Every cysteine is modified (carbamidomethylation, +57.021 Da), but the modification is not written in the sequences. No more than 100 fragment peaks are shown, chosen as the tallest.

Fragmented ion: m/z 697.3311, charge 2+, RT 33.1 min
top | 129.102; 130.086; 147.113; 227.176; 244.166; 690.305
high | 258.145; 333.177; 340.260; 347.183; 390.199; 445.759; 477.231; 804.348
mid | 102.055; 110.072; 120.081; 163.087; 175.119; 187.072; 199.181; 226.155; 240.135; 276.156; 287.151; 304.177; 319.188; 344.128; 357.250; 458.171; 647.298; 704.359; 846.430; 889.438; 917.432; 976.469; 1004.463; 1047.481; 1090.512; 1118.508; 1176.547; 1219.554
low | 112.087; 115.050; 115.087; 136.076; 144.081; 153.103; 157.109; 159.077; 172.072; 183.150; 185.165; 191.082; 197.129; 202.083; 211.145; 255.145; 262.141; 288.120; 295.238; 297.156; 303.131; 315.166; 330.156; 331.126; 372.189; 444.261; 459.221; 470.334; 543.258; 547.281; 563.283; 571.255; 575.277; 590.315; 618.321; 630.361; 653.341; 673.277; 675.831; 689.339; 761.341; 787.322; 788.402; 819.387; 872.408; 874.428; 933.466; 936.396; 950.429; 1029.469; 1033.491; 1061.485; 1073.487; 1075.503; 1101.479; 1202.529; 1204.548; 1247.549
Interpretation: [Carbamyl]-FRPMDNLSGGEK (almost certain)
Formula: C58H92N18O20S; Matched intensity: 65%; Protein match: Structural maintenance of chromosomes protein 1A (SMC1A, Q14683); Organism: Homo sapiens; Measured neutral mass: 1392.648 Da; Residues the ladder does not order: none
Annotation:
y(1)	147.113
y(2)	276.156
y(3)	333.177
y(4)	390.199
y(5)	477.231
y(6)	590.315
y(7)	704.359
y(8)	819.387
y(9)	950.429
y(10)	1047.481
b(1)	191.082
b(2)	347.183
b(4)	575.277
b(5)	690.305
b(6)	804.348
b(7)	917.432
b(7)²⁺	459.221
b(8)	1004.463
b(9)	1061.485
b(10)	1118.508
b(11)	1247.549
y(1)-H2O	129.102
y(1)-NH3	130.086
y(2)-H2O	258.145
y(3)-H2O	315.166
y(4)-H2O	372.189
y(6)-NH3²⁺	287.151
y(10)-H2O	1029.469
b(2)-NH3	330.156
b(5)-NH3	673.277
b(6)-NH3	787.322
b(10)-NH3	1101.479
a(1)	163.087
a(2)	319.188
a(4)	547.281
a(7)	889.438
a(8)	976.469
a(9)	1033.491
a(10)	1090.512
a(11)	1219.554
GG internal	115.050
GE-CO internal	159.077
GE internal	187.072
SGG internal	202.083
SGGE internal	331.126
PMD internal	344.128
PMDN internal	458.171
PMDNL internal	571.255
imm. E	102.055
imm. R-NH3	112.087
imm. F	120.081

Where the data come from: The sample originates from Homo sapiens. Sample details: clinical group: histologically normal; time: adult; material: CD4+ T cells; extract: basic reversed-phase peptide fractionation; method: basic reversed-phase fractionation, LTQ Orbitrap Velos; fraction: 04. Proteolytic enzyme: trypsin. Peptides were fragmented with HCD.